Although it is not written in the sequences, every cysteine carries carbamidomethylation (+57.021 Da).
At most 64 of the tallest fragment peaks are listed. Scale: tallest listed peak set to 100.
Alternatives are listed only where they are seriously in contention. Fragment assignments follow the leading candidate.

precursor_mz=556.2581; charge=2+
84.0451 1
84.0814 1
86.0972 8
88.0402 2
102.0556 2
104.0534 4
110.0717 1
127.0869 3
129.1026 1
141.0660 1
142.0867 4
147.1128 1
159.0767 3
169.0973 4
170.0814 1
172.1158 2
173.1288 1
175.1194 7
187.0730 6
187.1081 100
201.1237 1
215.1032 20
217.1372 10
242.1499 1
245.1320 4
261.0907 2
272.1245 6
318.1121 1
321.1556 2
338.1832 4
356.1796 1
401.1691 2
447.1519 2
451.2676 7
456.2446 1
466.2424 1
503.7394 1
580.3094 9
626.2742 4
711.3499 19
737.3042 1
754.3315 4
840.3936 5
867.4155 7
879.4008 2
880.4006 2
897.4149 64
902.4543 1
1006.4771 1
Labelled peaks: 175.1194 = y1 | 338.1832 = y2 | 451.2676 = y3 | 580.3094 = y4 | 711.3499 = y5 | 356.1796 = y5++ | 840.3936 = y6 | 897.4149 = y7 | 215.1032 = b2 | 272.1245 = b3 | 401.1691 = b4 | 321.1556 = y2-NH3 | 879.4008 = y7-H2O | 88.0402 = a1 | 187.1081 = a2 | 159.0767 = internal GE-CO | 187.0730 = internal GE | 261.0907 = internal EM | 318.1121 = internal GEM | 447.1519 = internal GEME | 84.0451 = imm(E-H2O) | 86.0972 = imm(L/I) | 102.0556 = imm(E) | 104.0534 = imm(M)
Best candidate: DVGEMELYR - 0.99
Modified residues: none
Molecular formula: C47H74N12O17S
Source protein: ATP-dependent RNA helicase DeaD (deaD, A0A6L9JST2)
Protein positions: 477-485
Species: Photorhabdus laumondii

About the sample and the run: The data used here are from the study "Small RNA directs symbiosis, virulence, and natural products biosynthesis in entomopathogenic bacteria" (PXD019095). The sample under study is from Photorhabdus laumondii. Cleavage enzyme: trypsin. Instrument = Q Exactive.